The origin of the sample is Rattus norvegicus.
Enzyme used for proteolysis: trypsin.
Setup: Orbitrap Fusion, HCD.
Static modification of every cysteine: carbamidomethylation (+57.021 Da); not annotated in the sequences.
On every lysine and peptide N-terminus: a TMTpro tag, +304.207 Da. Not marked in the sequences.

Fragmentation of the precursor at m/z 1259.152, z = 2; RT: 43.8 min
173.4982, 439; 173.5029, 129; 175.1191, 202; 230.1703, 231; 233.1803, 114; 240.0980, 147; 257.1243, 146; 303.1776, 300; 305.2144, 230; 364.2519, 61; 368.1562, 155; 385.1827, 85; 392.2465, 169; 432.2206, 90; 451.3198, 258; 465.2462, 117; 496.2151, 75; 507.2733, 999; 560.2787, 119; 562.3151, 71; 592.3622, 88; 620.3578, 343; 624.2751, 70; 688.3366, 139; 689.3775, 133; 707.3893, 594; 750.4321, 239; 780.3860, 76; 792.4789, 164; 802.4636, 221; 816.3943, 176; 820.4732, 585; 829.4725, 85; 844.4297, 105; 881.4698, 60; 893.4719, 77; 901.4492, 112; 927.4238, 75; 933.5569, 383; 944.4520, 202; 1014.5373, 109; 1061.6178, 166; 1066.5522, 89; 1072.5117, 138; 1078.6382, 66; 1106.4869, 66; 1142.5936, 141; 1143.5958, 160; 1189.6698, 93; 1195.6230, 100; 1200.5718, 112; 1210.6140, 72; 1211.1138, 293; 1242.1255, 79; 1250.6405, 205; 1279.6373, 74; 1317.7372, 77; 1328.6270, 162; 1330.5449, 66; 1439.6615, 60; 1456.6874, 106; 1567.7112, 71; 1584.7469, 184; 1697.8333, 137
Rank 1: SDLSLIQQQQQQQQQEQR
Certainty: 99%
Molecular formula: C97[13C]7H174N32[15N]2O38 | Theoretical neutral mass: 2516.2904 Da | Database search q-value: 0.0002 | Protein: Family with sequence similarity 171, member B (Fam171b, D3ZTG3) | Organism: Rattus norvegicus | Observed mass: 2516.289 Da | Order not fixed by the main ion series: none
Peak assignments:
173.4982, 439 = unknown; 173.5029, 129 = unknown; 175.1191, 202 = y1; 230.1703, 231 = unknown; 233.1803, 114 = unknown; 240.0980, 147 = unknown; 257.1243, 146 = int. QQ; 303.1776, 300 = y2; 305.2144, 230 = intact tag; 364.2519, 61 = a1; 368.1562, 155 = unknown; 385.1827, 85 = int. QQQ; 392.2465, 169 = b1; 432.2206, 90 = y3; 451.3198, 258 = unknown; 465.2462, 117 = unknown; 496.2151, 75 = unknown; 507.2733, 999 = b2; 560.2787, 119 = y4; 562.3151, 71 = unknown; 592.3622, 88 = a3; 620.3578, 343 = b3; 624.2751, 70 = unknown; 688.3366, 139 = y5; 689.3775, 133 = b4-H2O; 707.3893, 594 = b4; 750.4321, 239 = unknown; 780.3860, 76 = unknown; 792.4789, 164 = a5; 802.4636, 221 = b5-H2O; 816.3943, 176 = y6; 820.4732, 585 = b5; 829.4725, 85 = unknown; 844.4297, 105 = unknown; 881.4698, 60 = unknown; 893.4719, 77 = unknown; 901.4492, 112 = unknown; 927.4238, 75 = y7-NH3; 933.5569, 383 = b6; 944.4520, 202 = y7; 1014.5373, 109 = unknown; 1061.6178, 166 = b7; 1066.5522, 89 = unknown; 1072.5117, 138 = y8; 1078.6382, 66 = unknown; 1106.4869, 66 = unknown; 1142.5936, 141 = unknown; 1143.5958, 160 = unknown; 1189.6698, 93 = b8; 1195.6230, 100 = unknown; 1200.5718, 112 = y9; 1210.6140, 72 = unknown; 1211.1138, 293 = unknown; 1242.1255, 79 = unknown; 1250.6405, 205 = precursor-NH3++; 1279.6373, 74 = unknown; 1317.7372, 77 = b9; 1328.6270, 162 = y10; 1330.5449, 66 = unknown; 1439.6615, 60 = y11-NH3; 1456.6874, 106 = y11; 1567.7112, 71 = y12-NH3; 1584.7469, 184 = y12; 1697.8333, 137 = y13